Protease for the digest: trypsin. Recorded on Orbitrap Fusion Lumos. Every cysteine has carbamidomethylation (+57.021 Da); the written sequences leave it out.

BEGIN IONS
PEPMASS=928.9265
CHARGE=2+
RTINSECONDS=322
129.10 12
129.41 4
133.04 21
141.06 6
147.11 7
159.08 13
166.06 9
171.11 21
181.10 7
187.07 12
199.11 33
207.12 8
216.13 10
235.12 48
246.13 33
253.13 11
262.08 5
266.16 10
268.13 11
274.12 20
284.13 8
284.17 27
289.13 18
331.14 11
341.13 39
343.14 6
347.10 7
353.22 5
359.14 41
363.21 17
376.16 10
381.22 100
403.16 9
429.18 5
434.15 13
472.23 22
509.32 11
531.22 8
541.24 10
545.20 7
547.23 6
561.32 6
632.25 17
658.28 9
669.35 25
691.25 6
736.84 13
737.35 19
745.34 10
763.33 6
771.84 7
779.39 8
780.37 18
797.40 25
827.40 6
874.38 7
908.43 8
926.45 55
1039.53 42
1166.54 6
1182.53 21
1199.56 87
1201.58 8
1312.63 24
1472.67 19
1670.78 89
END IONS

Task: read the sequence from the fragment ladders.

In neutral form, the 2+ precursor at m/z 928.9265 has a mass of 1855.838 Da.

The y-ion series, read from the C-terminus, with a start of 19.018 (water plus a proton):
y1 147.11: +128.09 = K
y2 284.17: +137.06 = H
y3 381.22: +97.05 = P
y4 509.32: +128.10 = K
y5 669.35: +160.03 = C(+57.02)
y6 797.40: +128.05 = Q
y7 926.45: +129.05 = E
y8 1039.53: +113.08 = L/I
y9 1199.56: +160.03 = C(+57.02)
y10 1312.63: +113.07 = L/I
y11 1472.67: +160.04 = C(+57.02)
y13 1670.78: +198.11 = a gap (could be P + T, in either order)
Remainder from the last y ion to MH+: 186.07 = a gap (could be W, or A + D, or E + G, in either order)

The b series is read from the N-terminus and starts from a proton (1.007):
b(n) 187.07: +186.06 = a gap (could be W, or A + D, or E + G, in either order)
b(n) 284.13: +97.06 = P
b(n) 545.20: +261.07 = a gap (could be C(+57.02) + T, or M(+15.99) + N, in either order)
b(n) 658.28: +113.08 = L/I

b 284.13 plus y 1472.67 differs from the neutral mass plus two protons by 101.05 = T

These steps get as far as [186.06 Da]PTCLCLEQCKPHK, leaving the gaps open. Any L could be I.

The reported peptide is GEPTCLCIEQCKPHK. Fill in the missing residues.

186.06: GE, 186.064 by calculation
The peptide's calculated mass is 1855.838 Da.

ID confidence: 99%
Fragment matches: y3 at 381.22, y13 at 1670.78, y9 at 1199.56, y7 at 926.45, int(PH) at 235.12, y8 at 1039.53, int(PTC) at 359.14, int(PTC-H2O) at 341.13, int(CL-CO) at 246.13, int(PT) at 199.11, y2 at 284.17, y6 at 797.40, y5 at 669.35, y10 at 1312.63, int(PT-CO) at 171.11, Imm-C(cam) at 133.04, y9-NH3 at 1182.53, int(CL) at 274.12, y11 at 1472.67, y6-NH3 at 780.37, int(CK) at 289.13, y3-H2O at 363.21, int(PTCLC) at 632.25, y11^2 at 736.84, int(CLC) at 434.15, a2 at 159.08, y1-H2O at 129.10, b2 at 187.07, y4 at 509.32, y2-H2O at 266.16, int(PTCLCI) at 745.34, int(CIE) at 403.16, b6 at 658.28, y7-H2O at 908.43, int(CIEQ) at 531.22, int(PH-CO) at 207.12, b3 at 284.13, int(PT-H2O) at 181.10, b5 at 545.20, y1 at 147.11, int(CLCI) at 547.23, int(TC) at 262.08